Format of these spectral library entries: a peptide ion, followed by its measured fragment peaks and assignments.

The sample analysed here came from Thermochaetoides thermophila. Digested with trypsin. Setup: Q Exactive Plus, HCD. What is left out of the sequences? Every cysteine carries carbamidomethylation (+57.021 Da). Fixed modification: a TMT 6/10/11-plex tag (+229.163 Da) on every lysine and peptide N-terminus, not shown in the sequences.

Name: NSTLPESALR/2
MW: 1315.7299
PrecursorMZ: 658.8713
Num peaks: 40
173.4668 18
175.1185 50 y1
230.1696 54 tag ion
271.1754 15 y2-NH3
296.1228 10
344.2122 21 b1
359.2121 10
376.2740 9
431.2440 13 b2
446.2709 41 y4
480.3541 11
532.2920 23 b3
617.3800 11 a4
636.8570 13
645.3759 92 b4
649.8660 23 precursor-H2O^2
650.3613 39 precursor-NH3^2
655.3391 12 y6-NH3
672.3659 34 y6
785.4477 13 y7
846.6157 9
871.4707 35 b6
886.4988 17 y8
942.6374 9
958.5018 16 b7
959.7023 11
973.5292 29 y9
1029.5383 31 b8
1087.5698 26
1088.7390 16
1142.6176 18 b9
1144.5925 11
1158.6014 20
1159.6069 64
1159.7747 17
1160.7770 48
1161.6158 67
1162.6161 100
1162.7861 74
1163.7850 84
Chance of being right: 99%